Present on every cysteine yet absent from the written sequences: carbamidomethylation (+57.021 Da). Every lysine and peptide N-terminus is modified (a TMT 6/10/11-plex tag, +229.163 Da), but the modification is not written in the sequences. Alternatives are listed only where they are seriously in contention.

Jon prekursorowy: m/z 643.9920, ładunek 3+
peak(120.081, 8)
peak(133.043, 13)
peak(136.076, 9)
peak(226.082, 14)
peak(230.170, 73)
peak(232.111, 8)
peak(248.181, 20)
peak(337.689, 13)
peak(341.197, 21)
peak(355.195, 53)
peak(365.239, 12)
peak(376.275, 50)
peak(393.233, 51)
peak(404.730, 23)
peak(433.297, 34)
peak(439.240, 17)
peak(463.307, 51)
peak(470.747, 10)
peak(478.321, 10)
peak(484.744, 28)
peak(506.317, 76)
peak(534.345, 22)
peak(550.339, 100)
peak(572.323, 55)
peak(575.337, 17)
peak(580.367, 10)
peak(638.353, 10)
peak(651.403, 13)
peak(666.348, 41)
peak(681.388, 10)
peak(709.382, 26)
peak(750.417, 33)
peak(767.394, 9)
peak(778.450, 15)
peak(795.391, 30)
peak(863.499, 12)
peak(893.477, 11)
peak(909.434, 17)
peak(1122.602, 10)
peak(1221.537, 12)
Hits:
  YICENQDS(+27.99)ISSK (favoured)
Annotated peaks:
peak(120.081, 8) "?"
peak(133.043, 13) "imm(C(cam))"
peak(136.076, 9) "imm(Y)"
peak(226.082, 14) "?"
peak(230.170, 73) "cleaved tag"
peak(232.111, 8) "?"
peak(248.181, 20) "?"
peak(337.689, 13) "?"
peak(341.197, 21) "?"
peak(355.195, 53) "?"
peak(365.239, 12) "a1"
peak(376.275, 50) "y1"
peak(393.233, 51) "b1"
peak(404.730, 23) "?"
peak(433.297, 34) "?"
peak(439.240, 17) "?"
peak(463.307, 51) "y2"
peak(470.747, 10) "?"
peak(478.321, 10) "a2"
peak(484.744, 28) "?"
peak(506.317, 76) "b2"
peak(534.345, 22) "?"
peak(550.339, 100) "y3"
peak(572.323, 55) "?"
peak(575.337, 17) "?"
peak(580.367, 10) "?"
peak(638.353, 10) "a3"
peak(651.403, 13) "?"
peak(666.348, 41) "b3"
peak(681.388, 10) "?"
peak(709.382, 26) "?"
peak(750.417, 33) "?"
peak(767.394, 9) "a4"
peak(778.450, 15) "y5"
peak(795.391, 30) "b4"
peak(863.499, 12) "?"
peak(893.477, 11) "y6"
peak(909.434, 17) "b5"
peak(1122.602, 10) "?"
peak(1221.537, 12) "?"

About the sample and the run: Species sampled: Homo sapiens. Conditions of this sample: material: lung tissue; clinical group: never-smoker lung adenocarcinoma without EGFR or ALK alteration; extract: tryptic peptides, high-pH reversed-phase fraction, global proteome; fraction: 15. Digestion of the proteins employed trypsin. Mass spectrometer: Q Exactive. Fragmentation method: HCD.